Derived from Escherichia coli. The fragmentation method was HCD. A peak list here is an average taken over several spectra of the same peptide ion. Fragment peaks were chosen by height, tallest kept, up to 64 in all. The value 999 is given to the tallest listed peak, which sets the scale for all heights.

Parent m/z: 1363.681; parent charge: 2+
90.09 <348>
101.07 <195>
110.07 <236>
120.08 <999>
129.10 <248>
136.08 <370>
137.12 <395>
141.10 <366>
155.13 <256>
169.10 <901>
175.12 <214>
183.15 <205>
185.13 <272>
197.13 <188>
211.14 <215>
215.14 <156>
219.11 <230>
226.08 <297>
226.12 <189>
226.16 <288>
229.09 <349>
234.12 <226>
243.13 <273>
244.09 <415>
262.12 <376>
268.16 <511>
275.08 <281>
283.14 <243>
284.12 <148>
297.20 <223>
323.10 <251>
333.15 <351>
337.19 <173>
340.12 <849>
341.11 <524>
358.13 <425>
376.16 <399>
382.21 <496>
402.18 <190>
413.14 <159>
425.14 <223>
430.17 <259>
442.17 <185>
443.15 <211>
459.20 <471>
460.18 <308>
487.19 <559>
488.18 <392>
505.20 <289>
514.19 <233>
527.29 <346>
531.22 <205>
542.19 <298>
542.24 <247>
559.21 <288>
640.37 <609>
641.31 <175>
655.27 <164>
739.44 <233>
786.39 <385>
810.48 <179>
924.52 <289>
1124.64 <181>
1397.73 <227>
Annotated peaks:
- y1 +K[+8.0142], 155.13
- y2 +A, 226.16
- y3 +A, 297.20
- y5 +ET, 527.29
- y6 +L, 640.37
- y7 +V, 739.44
- y8 +A, 810.48
- y9 +N, 924.52
- y11 +SI, 1124.64
- y14 +GTD, 1397.73
- b2 +EN, 244.09
- b3 +N, 358.13
- b4 +F, 505.20
- y1-18, 137.12
- b2-18, 226.08
- b3-18, 340.12
- b3-17, 341.11
- b4-18, 487.19
- b4-17, 488.18
- b5-17, 559.21
- int PA-28, 141.10
- int PA, 169.10
- int LP-28, 183.15
- int AL, 185.13
- int LP, 211.14
- int LE-28, 215.14
- int FA, 219.11
- int NN, 229.09
- int NF-28, 234.12
- int LE, 243.13
- int NF, 262.12
- int PAV, 268.16
- int NC[+57.0215], 275.08
- int NFA, 333.15
- int NNF, 376.16
- int PAVN, 382.21
- int PAVNC[+57.0215], 542.24
- int PAVNC[+57.0215]V, 641.31
- Imm-F, 120.08
Peptide call: ENNFALPAVNC[+57.0215]VGTDSINAVLETAAK[+8.0142]
Estimated confidence: very strong, 99%
Intensity explained: 70%; From protein: Fructose-bisphosphate aldolase class 2 (fbaA, P0AB71); Taxon: Escherichia coli; Stretches of unproven order: E1-N2, A5-V12, G13-D15, S16-I17, E22-T23